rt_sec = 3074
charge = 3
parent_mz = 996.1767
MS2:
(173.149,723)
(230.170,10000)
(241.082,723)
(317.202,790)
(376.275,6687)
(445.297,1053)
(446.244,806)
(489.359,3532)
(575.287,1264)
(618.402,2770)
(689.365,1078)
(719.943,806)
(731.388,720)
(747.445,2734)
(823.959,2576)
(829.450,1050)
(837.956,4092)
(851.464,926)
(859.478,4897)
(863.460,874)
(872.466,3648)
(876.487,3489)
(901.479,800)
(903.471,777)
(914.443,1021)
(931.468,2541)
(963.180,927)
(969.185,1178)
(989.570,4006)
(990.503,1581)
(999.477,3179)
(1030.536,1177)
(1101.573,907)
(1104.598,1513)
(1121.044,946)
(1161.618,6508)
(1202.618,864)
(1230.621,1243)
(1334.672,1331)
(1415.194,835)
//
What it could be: {"[TMT6plex]-SEERAEVAESK[TMT6plex]C[Trioxidation]GDLEEELK[TMT6plex]": "probable, 90%"}
Mass error: +0.9 ppm
Bond coverage: 17 of 19
From protein: Tropomyosin beta chain (Tpm2, P58774)
Residues: 179-198
Precursor neutral mass: 2985.508 Da
Marked peaks: 230.170 -> tag ion | 317.202 -> b1+ | 376.275 -> y1+ | 445.297 -> internal-SK[TMT6plex] | 446.244 -> b2+ | 489.359 -> y2+ | 575.287 -> b3+ | 618.402 -> y3+ | 731.388 -> b4+ | 747.445 -> y4+ | 829.450 -> b11-NH3++ | 837.956 -> b11++ | 876.487 -> y5+ | 903.471 -> a6+ | 914.443 -> b6-NH3+ | 931.468 -> b6+ | 989.570 -> y6+ | 990.503 -> p-NH3+++ | 999.477 -> b14++ | 1030.536 -> b7+ | 1101.573 -> b8+ | 1104.598 -> y7+ | 1161.618 -> y8+ | 1202.618 -> a9+ | 1230.621 -> b9+

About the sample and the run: The sample was obtained from Mus musculus. Recorded for this sample: strain: C57BL/6J; material: quadriceps muscle; extract: TiO2 phosphopeptide enrichment (acetyl-lysine flow-through); sex: female; mixed groups: young, aged, aged + Corylin, pooled reference. Digestion of the proteins employed trypsin. The data come from Orbitrap Fusion Lumos.